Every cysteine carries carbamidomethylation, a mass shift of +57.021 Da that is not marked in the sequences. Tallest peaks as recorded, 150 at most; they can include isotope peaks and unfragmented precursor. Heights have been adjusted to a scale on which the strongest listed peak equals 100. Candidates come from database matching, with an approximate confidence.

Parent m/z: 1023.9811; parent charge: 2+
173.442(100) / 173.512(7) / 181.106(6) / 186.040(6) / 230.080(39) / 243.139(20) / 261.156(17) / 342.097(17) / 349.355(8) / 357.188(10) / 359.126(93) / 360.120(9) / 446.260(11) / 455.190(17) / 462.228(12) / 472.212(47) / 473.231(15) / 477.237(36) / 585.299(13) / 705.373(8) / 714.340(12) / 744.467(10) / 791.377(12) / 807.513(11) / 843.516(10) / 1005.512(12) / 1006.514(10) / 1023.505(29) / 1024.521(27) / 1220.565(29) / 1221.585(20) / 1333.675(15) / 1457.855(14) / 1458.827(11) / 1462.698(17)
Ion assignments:
- 230.080: b2
- 243.139: int EL
- 261.156: y2
- 342.097: b3-NH3
- 359.126: b3
- 455.190: b4-NH3
- 472.212: b4
- 477.237: y4
- 585.299: b5
- 714.340: b6
- 1220.565: y11
- 1333.675: y12
- 1462.698: y13
Proposed peptide: DNELIEISNNNSNISENK
Posterior probability: 0.99
Competing matches: none found
Molecular formula: C82H135N25O36
Calculated monoisotopic mass: 2045.9502 Da
Precursor mass error: -1.2 ppm
Intensity explained: 51%
Bonds covered: 8 of 17
Species: Fusobacterium nucleatum
Order not fixed by the main ion series: D1-N2, S8-I14, S15-E16, N17-K18

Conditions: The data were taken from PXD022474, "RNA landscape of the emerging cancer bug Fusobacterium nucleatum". Source species: Fusobacterium nucleatum subsp. nucleatum ATCC 23726. The sample: strain: ATCC 23726. Peptides were produced with trypsin as the protease. Fragment spectra were generated by HCD and measured on Orbitrap Fusion.